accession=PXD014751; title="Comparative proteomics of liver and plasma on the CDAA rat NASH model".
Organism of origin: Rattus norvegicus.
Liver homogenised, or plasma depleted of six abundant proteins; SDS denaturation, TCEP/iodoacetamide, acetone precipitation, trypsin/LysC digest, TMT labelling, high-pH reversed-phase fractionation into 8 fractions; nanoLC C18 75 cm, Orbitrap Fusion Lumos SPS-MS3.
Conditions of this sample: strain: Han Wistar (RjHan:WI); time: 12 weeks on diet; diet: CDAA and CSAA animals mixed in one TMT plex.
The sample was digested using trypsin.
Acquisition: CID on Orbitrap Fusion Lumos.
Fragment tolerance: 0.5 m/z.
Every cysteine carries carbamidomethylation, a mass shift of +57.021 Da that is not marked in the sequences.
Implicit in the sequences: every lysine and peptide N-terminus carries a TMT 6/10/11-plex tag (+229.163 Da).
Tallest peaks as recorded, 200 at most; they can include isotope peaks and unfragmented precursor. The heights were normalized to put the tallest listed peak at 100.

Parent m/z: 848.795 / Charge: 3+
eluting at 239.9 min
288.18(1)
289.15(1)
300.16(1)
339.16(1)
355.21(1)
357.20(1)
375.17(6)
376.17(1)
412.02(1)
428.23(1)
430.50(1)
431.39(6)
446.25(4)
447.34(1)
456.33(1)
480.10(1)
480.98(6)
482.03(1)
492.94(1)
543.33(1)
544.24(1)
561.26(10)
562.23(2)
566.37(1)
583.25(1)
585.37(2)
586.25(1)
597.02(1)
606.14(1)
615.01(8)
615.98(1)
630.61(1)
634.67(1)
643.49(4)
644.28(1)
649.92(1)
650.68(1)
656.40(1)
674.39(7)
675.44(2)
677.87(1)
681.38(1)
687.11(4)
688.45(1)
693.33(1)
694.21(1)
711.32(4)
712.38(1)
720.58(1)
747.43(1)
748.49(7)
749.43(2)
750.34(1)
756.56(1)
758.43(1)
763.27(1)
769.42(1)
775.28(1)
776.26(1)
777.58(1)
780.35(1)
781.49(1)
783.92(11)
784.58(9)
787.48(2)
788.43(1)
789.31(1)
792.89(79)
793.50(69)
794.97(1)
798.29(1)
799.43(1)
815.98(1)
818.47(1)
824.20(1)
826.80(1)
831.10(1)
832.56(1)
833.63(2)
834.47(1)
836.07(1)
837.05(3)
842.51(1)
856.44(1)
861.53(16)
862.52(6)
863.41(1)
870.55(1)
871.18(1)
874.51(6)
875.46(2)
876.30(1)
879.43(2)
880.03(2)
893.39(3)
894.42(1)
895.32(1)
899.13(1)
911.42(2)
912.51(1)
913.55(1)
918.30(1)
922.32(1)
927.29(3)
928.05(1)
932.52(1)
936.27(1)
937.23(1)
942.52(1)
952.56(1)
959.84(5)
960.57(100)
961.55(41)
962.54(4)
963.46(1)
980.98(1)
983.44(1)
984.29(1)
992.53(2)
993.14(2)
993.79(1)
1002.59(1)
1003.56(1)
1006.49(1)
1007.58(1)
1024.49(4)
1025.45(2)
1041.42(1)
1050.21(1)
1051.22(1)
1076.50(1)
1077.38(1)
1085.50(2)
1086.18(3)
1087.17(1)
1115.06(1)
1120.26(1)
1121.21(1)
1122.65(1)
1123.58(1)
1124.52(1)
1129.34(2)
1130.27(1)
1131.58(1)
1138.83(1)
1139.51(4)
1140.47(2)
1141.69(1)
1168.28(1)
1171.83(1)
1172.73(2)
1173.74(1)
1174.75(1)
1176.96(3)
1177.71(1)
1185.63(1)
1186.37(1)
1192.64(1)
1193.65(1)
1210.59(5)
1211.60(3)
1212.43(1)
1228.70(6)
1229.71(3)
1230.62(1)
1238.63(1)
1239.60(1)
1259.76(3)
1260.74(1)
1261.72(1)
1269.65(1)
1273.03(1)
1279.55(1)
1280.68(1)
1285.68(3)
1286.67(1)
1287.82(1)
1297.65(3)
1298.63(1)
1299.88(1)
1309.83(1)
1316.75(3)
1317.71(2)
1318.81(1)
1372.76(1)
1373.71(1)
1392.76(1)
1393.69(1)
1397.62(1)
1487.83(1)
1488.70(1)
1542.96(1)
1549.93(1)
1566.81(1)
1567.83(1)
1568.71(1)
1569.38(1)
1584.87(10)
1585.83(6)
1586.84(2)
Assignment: IIEYLVPDSGPEQSLLDASLR
ID confidence: confident, 99%
Mods: only the fixed ones; Formula: C111[13C]4H187N26[15N]O37; Calculated monoisotopic mass: 2543.3686 Da; Explained intensity: 65%; Bonds covered: 13 of 20; Stretches of unproven order: I1-Y4, P7-D8, P11-Q13, L20-R21
What each peak is: 960.57 (b6+), 792.89 (y15++), 961.55 (b6+ isotope), 861.53 (b5+), 783.92 (y15-H2O++), 561.26 (y5+), 1584.87 (y15+), 784.58 (y15-NH3++), 615.01 (y11++), 674.39 (y6+), 748.49 (b4+), 1585.83 (y15+ isotope), 375.17 (y3+), 1228.70 (y11+), 874.51 (y8+), 862.52 (b5+ isotope), 643.49 (y12++), 687.11 (y13++), 446.25 (y4+), 1316.75 (b10+), 1285.68 (y12+), 1259.76 (b9+), 1229.71 (y11+ isotope), 787.48 (y7+), 675.44 (y6+ isotope), 1129.34 (b19++), 875.46 (y8+ isotope), 879.43 (b14++), 1172.73 (b8+), 992.53 (b16++), 562.23 (y5+ isotope), 1317.71 (b10+ isotope), 749.43 (b4+ isotope), 1260.74 (b9+ isotope), 1286.67 (y12+ isotope), 1173.74 (b8+ isotope), 788.43 (y7+ isotope), 376.17 (y3+ isotope), 447.34 (y4+ isotope)